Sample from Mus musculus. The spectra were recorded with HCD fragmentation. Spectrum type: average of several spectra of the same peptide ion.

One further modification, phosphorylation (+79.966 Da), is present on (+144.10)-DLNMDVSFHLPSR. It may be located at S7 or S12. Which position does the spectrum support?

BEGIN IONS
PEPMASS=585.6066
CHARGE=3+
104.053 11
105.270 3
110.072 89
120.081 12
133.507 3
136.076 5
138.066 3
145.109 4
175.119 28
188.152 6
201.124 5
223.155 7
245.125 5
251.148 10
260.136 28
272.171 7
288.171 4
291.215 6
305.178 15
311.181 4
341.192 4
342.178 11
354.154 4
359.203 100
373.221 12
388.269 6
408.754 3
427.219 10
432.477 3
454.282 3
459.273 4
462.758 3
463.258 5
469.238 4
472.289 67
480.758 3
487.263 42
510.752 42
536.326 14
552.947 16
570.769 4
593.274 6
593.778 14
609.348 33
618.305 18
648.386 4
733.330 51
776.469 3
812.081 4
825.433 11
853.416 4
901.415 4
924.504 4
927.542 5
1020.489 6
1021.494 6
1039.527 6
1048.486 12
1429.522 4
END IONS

Putting the modification on S7 matches y3 at 359.203, y4 at 472.289 and y5 at 609.348; putting it on S12 does not. The site is S7, and the peptide is written (+144.10)-DLNMDVS(+79.97)FHLPSR.

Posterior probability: 99%
Explained peaks:
| m/z | ion |
|---|---|
| 104.053 | immonium M |
| 110.072 | immonium H |
| 120.081 | immonium F |
| 145.109 | tag ion |
| 175.119 | y1 |
| 223.155 | HL-28 internal |
| 245.125 | y2-17 |
| 251.148 | HL internal |
| 260.136 | b1 |
| 305.178 | y5^2 |
| 341.192 | y3-18 |
| 342.178 | y3-17 |
| 359.203 | y3 |
| 373.221 | b2 |
| 454.282 | y4-18 |
| 459.273 | a3 |
| 462.758 | y8-98^2 |
| 472.289 | y4 |
| 487.263 | b3 |
| 552.947 | prec-98^3 |
| 593.274 | b9-98^2 |
| 609.348 | y5 |
| 618.305 | b4 |
| 733.330 | b5 |
| 825.433 | y7-98 |
| 901.415 | b7-98 |
| 924.504 | y8-98 |
| 1039.527 | y9-98 |
| 1048.486 | b8-98 |